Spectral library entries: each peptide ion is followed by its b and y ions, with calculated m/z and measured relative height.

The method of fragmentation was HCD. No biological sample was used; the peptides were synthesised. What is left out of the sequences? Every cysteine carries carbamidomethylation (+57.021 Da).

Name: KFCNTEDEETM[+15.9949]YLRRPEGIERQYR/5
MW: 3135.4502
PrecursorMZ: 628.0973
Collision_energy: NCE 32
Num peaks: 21
175.119 78 y1
276.171 32 b2
311.675 38 y4++
338.182 13 y2
436.201 20 b3
461.249 40 y7++
466.241 22 y3
550.244 11 b4
574.296 100 y9++
579.317 24 y13+++
651.292 21 b5
663.965 12 b15+++
696.316 97 b16+++
705.025 15 y16+++
748.039 38 y17+++
751.385 23 y5
786.382 47 y18+++
829.396 31 y19+++
863.078 37 y20+++
901.093 60 y21+++
933.766 17 b22+++

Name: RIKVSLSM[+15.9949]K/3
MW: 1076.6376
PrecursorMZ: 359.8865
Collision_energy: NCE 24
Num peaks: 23
147.113 11 y1
199.647 5 b3++
247.636 4 y4++
249.182 67 b4++
270.192 19 b2
291.152 8 y5++
292.698 14 b5++
294.148 6 y2
340.686 9 y6++
349.240 9 b6++
381.180 56 y3
392.756 3 b7++
398.287 100 b3
404.733 2 y7++
466.273 8 b8++
494.264 39 y4
497.356 23 b4
581.296 100 y5
584.388 5 b5
680.365 11 y6
697.472 2 b6
784.504 2 b7
808.460 2 y7

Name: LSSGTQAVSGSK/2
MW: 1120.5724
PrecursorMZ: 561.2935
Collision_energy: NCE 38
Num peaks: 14
147.113 16 y1
201.123 39 b2
234.145 12 y2
291.166 22 y3
345.177 3 b4
378.198 100 y4
389.209 3 y8++
477.267 51 y5
548.304 69 y6
676.362 30 y7
777.410 18 y8
834.432 40 y9
921.464 66 y10
1008.496 47 y11

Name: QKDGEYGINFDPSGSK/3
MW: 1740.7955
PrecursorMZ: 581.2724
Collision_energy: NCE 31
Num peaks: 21
147.113 7 y1
234.145 1 y2
238.129 5 y5++
257.161 1 b2
291.166 5 y3
369.177 1 y7++
378.198 3 y4
389.672 2 b7++
446.214 1 b8++
475.251 100 y5
558.252 3 b5
590.278 27 y6
592.783 1 y11++
721.315 1 b6
737.346 38 y7
778.337 26 b7
851.389 65 y8
891.421 6 b8
964.473 3 y9
1005.464 3 b9
1021.495 3 y10

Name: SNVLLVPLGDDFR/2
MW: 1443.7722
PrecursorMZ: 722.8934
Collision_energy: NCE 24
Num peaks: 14
175.119 2 y1
202.082 10 b2
301.151 21 b3
322.187 4 y2
410.203 1 y7++
414.235 15 b4
437.214 4 y3
527.319 23 b5
609.263 3 y5
626.387 20 b6
819.400 100 y7
918.468 26 y8
1031.552 18 y9
1144.636 12 y10

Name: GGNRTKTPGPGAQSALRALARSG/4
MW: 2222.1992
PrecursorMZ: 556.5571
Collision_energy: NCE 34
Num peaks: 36
115.050 2 b2
163.071 2 y2
307.672 2 b6++
319.172 1 y3
358.196 34 b7++
385.194 6 b4
390.210 3 y4
406.722 4 b8++
408.214 1 b13+++
435.233 7 b9++
452.257 65 y14+++
457.780 2 y9++
471.264 7 y15+++
483.759 1 b10++
486.242 5 b5
501.296 8 y10++
503.615 49 y16+++
512.270 1 b11++
537.297 8 y17+++
550.633 2 b17+++
565.325 14 y11++
574.331 7 y6
600.844 16 y12++
611.818 2 b13++
612.006 1 b19+++
614.337 33 b6
629.355 57 y13++
655.334 2 b14++
677.881 91 y14++
690.853 3 b15++
706.392 100 y15++
715.385 26 b7
747.395 2 b16++
754.918 93 y16++
805.442 4 y17++
869.459 9 b9